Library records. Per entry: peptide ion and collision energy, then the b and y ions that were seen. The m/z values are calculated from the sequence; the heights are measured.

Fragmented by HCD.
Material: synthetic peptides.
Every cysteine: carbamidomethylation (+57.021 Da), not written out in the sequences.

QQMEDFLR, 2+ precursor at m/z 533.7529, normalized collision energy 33
(175.119,100) y1
(257.124,3) b2
(288.203,5) y2
(435.271,4) y3
(550.298,6) y4
(679.341,7) y5

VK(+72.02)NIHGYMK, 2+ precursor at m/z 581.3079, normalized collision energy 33
(147.113,45) y1
(278.153,20) y2
(300.192,43) b2
(414.235,30) b3
(441.217,10) y3
(442.735,7) b7(2+)
(498.238,53) y4
(527.319,8) b4
(531.774,51) y8(2+)
(635.297,60) y5
(664.378,7) b5
(721.399,9) b6
(748.381,7) y6
(862.424,100) y7
(884.462,17) b7
(1062.540,26) y8

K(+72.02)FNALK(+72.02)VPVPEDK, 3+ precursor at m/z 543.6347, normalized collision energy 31
(147.113,17) y1
(196.095,2) y3(2+)
(262.140,23) y2
(342.682,13) y6(2+)
(348.192,9) b2
(391.182,3) y3
(392.216,1) y7(2+)
(423.740,5) b6(2+)
(462.235,11) b3
(488.235,100) y4
(533.272,33) b4
(587.304,6) y5
(641.356,1) y11(2+)
(646.356,33) b5
(684.356,58) y6
(783.425,10) y7
(846.472,12) b6
(983.541,3) y8

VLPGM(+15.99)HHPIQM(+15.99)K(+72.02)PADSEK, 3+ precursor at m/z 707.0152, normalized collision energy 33
(147.113,22) y1
(213.160,39) b2
(275.129,10) y5(2+)
(276.155,6) y2
(363.187,33) y3
(478.214,14) y4
(549.251,7) y5
(561.261,8) y9(2+)
(646.304,100) y6
(666.329,29) y11(2+)
(734.859,10) y12(2+)
(803.388,18) y13(2+)
(846.420,25) y7
(876.906,6) y14(2+)
(905.417,16) y15(2+)
(922.445,92) b16(2+)
(953.943,82) y16(2+)
(993.456,11) y8
(1121.514,15) y9
(1331.651,43) y11

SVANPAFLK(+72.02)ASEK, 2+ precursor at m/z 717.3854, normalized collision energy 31
(147.113,13) y1
(187.108,92) b2
(258.145,45) b3
(276.155,4) y2
(363.187,11) y3
(372.188,14) b4
(434.225,31) y4
(447.750,2) y7(2+)
(469.241,1) b5
(531.795,55) y9(2+)
(540.278,1) b6
(579.811,5) b11(2+)
(588.817,2) y10(2+)
(634.341,22) y5
(644.333,1) b12(2+)
(687.346,1) b7
(747.425,29) y6
(800.430,1) b8
(894.493,34) y7
(965.530,25) y8
(1000.546,1) b9
(1062.583,100) y9
(1071.583,3) b10
(1158.615,6) b11
(1176.626,21) y10
(1247.663,16) y11

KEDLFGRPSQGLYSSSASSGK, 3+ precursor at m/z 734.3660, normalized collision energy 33
(147.113,26) y1
(204.134,19) y2
(291.166,33) y3
(373.172,35) b3
(378.198,29) y4
(623.299,17) y7
(710.332,27) y8
(784.887,32) y16(2+)
(858.421,27) y17(2+)
(914.963,43) y18(2+)
(972.477,100) y19(2+)
(1027.993,31) b20(2+)
(1036.998,41) y20(2+)

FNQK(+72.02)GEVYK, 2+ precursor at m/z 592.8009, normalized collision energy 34
(147.113,53) y1
(262.119,48) b2
(310.176,70) y2
(324.161,2) b5(2+)
(390.177,16) b3
(409.245,30) y3
(462.245,4) y7(2+)
(519.267,4) y8(2+)
(538.287,9) y4
(590.293,5) b4
(595.309,100) y5
(647.315,4) b5
(795.425,70) y6
(923.483,41) y7
(1037.526,38) y8

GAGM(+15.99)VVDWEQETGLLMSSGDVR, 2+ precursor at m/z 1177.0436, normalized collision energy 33
(175.119,65) y1
(186.087,11) b3
(274.187,100) y2
(333.123,24) b4
(620.300,16) y6
(1034.530,29) y10
(1135.578,23) y11
(1264.620,22) y12
(1392.679,21) y13
(1707.801,20) y15
(1822.828,16) y16

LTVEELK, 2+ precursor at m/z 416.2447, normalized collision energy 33
(147.113,100) y1
(215.139,35) b2
(260.197,100) y2
(314.207,39) b3
(359.703,1) y6(2+)
(389.239,20) y3
(443.250,41) b4
(518.282,71) y4
(572.293,13) b5
(718.398,27) y6

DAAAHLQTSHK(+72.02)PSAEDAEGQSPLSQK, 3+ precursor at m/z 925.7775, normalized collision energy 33
(147.113,33) y1
(181.605,100) y3(2+)
(187.071,17) b2
(258.108,28) b3
(362.203,38) y3
(466.204,27) b5
(572.340,53) y5
(579.289,20) b6
(616.805,25) b11(2+)
(659.372,27) y6
(707.347,16) b7
(844.452,26) y8
(866.400,21) b16(2+)
(973.495,18) y9
(1032.486,41) b10
(1155.564,21) y21(2+)
(1224.094,15) y22(2+)
(1232.602,32) b11
(1288.602,18) y12
(1543.724,59) y15

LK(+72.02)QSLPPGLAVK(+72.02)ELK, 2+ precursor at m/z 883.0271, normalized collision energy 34
(147.113,5) y1
(260.197,3) y2
(314.207,37) b2
(389.239,2) y3
(442.266,11) b3
(529.298,8) b4
(562.340,6) y10(2+)
(589.356,9) y4
(642.382,3) b5
(688.424,2) y5
(759.461,3) y6
(929.567,9) y8
(1026.619,13) y9
(1123.672,100) y10
(1236.756,5) y11
(1323.788,5) y12
(1451.847,4) y13